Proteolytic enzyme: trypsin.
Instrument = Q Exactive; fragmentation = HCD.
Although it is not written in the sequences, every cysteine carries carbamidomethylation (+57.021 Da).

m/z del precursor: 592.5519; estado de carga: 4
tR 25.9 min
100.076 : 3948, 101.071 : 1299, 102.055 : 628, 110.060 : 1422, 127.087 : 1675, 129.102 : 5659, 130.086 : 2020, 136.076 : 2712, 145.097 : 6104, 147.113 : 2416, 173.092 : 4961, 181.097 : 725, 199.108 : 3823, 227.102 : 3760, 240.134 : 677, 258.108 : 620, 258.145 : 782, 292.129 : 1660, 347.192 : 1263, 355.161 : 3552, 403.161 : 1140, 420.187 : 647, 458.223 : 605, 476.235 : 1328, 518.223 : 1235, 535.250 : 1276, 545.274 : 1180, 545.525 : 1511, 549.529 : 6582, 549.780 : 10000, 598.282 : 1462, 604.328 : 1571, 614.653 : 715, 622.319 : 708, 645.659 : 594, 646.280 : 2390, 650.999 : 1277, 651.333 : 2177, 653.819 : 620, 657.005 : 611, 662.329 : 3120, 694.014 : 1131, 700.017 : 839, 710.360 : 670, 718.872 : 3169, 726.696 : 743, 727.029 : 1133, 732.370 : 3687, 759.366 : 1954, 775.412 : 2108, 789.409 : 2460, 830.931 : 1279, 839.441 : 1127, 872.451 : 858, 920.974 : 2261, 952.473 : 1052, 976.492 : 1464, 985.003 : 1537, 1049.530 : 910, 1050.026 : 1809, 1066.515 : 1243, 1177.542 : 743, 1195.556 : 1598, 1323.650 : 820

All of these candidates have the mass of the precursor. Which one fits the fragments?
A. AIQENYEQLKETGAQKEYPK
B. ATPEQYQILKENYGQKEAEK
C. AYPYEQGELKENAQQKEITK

B; ATPEQYQILKENYGQKEAEK.

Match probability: 99%
Ions assigned: imm(Q) 101.071, imm(E) 102.055, y1-H2O 129.102, y1-NH3 130.086, imm(Y) 136.076, a2 145.097, y1 147.113, b2 173.092, int(TP-H2O) 181.097, int(TP) 199.108, int(PE) 227.102, int(EQ) 258.108, y2-H2O 258.145, int(QY) 292.129, y3 347.192, int(PEQ) 355.161, int(QYQ) 420.187, y4-H2O 458.223, y4 476.235, int(PEQY) 518.223, int(KENY) 535.250, y18++++ 549.529, y18++++ M+1 549.780, y10++ 598.282, y5 604.328, int(PEQYQ) 646.280, y11-NH3++ 653.819, y16+++ 657.005, y11++ 662.329, y17+++ 700.017, y12-NH3++ 710.360, y12++ 718.872, y18+++ 732.370, int(PEQYQI) 759.366, y13++ 775.412, y7 789.409, y14-NH3++ 830.931, y14++ 839.441, y15++ 920.974, y8 952.473, y16-NH3++ 976.492, y16++ 985.003, y17++ 1049.530, y17++ M+1 1050.026, y9 1066.515, y10-H2O 1177.542, y10 1195.556, y11 1323.650